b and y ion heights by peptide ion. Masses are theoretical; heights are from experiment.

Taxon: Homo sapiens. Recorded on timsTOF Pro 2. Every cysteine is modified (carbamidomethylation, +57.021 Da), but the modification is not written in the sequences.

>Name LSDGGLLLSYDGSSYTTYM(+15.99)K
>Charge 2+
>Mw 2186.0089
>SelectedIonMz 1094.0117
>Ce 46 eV
# Product m/z, rel_int, Annotation
430.193, 27, b5
457.212, 38, y3
543.277, 63, b6
558.259, 19, y4
656.361, 21, b7
659.307, 42, y5
769.445, 100, b8
856.477, 12, b9
909.402, 11, y7
996.434, 21, y8
1019.541, 16, b10
1053.456, 15, y9
1168.483, 19, y10
1191.589, 25, b12
1331.546, 38, y11
1418.578, 23, y12
$$$$

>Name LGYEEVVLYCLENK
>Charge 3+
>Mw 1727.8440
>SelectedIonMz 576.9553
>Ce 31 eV
# Product m/z, rel_int, Annotation
261.156, 55, y2
390.198, 7, y3
463.219, 100, b4
503.282, 83, y4
592.261, 57, b5
663.313, 52, y5
691.330, 37, b6
790.398, 58, b7
826.376, 59, y6
939.460, 42, y7
1038.529, 36, y8
$$$$

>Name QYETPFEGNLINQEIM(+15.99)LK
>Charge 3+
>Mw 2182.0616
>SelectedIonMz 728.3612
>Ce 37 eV
# Product m/z, rel_int, Annotation
522.219, 26, b4
649.359, 21, y5
777.417, 30, y6
891.460, 100, y7
895.383, 43, b7
952.405, 29, b8
1004.544, 36, y8
1066.448, 31, b9
$$$$

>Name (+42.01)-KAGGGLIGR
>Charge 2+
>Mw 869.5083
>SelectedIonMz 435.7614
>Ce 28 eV
# Product m/z, rel_int, Annotation
345.224, 55, y3
458.309, 100, y4
515.330, 47, y5
572.352, 44, y6
629.373, 41, y7
700.410, 51, y8
$$$$

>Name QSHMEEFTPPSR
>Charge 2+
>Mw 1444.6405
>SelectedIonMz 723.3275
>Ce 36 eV
# Product m/z, rel_int, Annotation
353.157, 45, b3
359.204, 59, y3
456.257, 70, y4
704.373, 100, y6
833.415, 48, y7
962.458, 59, y8
1093.498, 63, y9
$$$$

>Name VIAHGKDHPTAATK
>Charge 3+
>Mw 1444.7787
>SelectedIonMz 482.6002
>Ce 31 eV
# Product m/z, rel_int, Annotation
248.160, 39, y2
361.203, 23, b7++
363.201, 55, y7++
390.235, 40, y4
484.762, 49, y9++
491.282, 46, y5
513.272, 51, y10++
581.802, 36, y11++
588.335, 100, y6
617.320, 90, y12++
650.344, 22, b13++
673.862, 41, y13++
721.399, 28, b7
725.394, 31, y7
840.421, 21, y8
858.458, 26, b8
1025.537, 30, y10
$$$$

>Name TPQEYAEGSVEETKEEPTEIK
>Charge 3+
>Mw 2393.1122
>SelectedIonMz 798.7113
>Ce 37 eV
# Product m/z, rel_int, Annotation
260.197, 48, y2
327.166, 100, b3
456.209, 70, b4
487.264, 21, y8++
537.787, 48, y9++
587.340, 40, y5
602.309, 49, y10++
619.272, 38, b5
690.309, 37, b6
716.364, 36, y12++
788.391, 60, y14++
819.352, 20, b7
845.425, 19, y7
852.912, 68, y15++
888.431, 40, y16++
904.397, 31, b16++
963.405, 25, b9
969.963, 47, y17++
973.520, 33, y8
1034.484, 50, y18++
1062.474, 43, b10
1067.969, 57, b19++
1098.513, 45, y19++
1147.040, 55, y20++
1203.610, 28, y10
$$$$

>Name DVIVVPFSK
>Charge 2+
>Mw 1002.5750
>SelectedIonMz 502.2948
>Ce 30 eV
# Product m/z, rel_int, Annotation
234.145, 16, y2
328.187, 5, b3
427.255, 20, b4
478.266, 100, y4
526.324, 22, b5
577.334, 34, y5
676.403, 37, y6
789.487, 32, y7
$$$$

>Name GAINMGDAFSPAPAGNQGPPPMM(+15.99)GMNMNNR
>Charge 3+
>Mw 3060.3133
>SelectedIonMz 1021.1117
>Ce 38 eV
# Product m/z, rel_int, Annotation
289.162, 39, y2
356.193, 46, b4
487.233, 58, b5
648.288, 53, y5
654.769, 65, y11++
659.282, 51, b7
703.296, 70, y12++
730.319, 49, b8
731.807, 84, y13++
795.836, 43, y14++
836.350, 65, y7
877.387, 55, b9
964.419, 4, b10
965.413, 57, y18++
983.386, 53, y8
1049.458, 100, y20++
1092.974, 57, y21++
1132.509, 66, b12
1211.479, 27, y10
1288.051, 69, y25++
1300.599, 22, b14
1308.532, 8, y11
1405.584, 47, y12
$$$$

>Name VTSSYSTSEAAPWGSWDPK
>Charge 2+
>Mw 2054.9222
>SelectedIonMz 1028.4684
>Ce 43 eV
# Product m/z, rel_int, Annotation
244.166, 54, y2
538.251, 70, b5
813.362, 56, b8
972.457, 92, y8
1114.532, 76, y10
1243.574, 100, y11
$$$$

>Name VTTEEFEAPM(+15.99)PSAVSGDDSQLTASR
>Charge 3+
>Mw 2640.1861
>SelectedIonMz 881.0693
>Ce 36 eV
# Product m/z, rel_int, Annotation
525.247, 100, y10++
568.763, 12, y11++
745.858, 93, y15++
762.410, 80, y7
836.367, 50, b7
907.404, 40, b8
992.464, 49, y9
1136.518, 53, y11
$$$$

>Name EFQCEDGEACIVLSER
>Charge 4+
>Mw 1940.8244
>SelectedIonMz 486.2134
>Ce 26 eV
# Product m/z, rel_int, Annotation
304.162, 44, y2
391.194, 100, y3
504.278, 71, y4
866.299, 24, b7
$$$$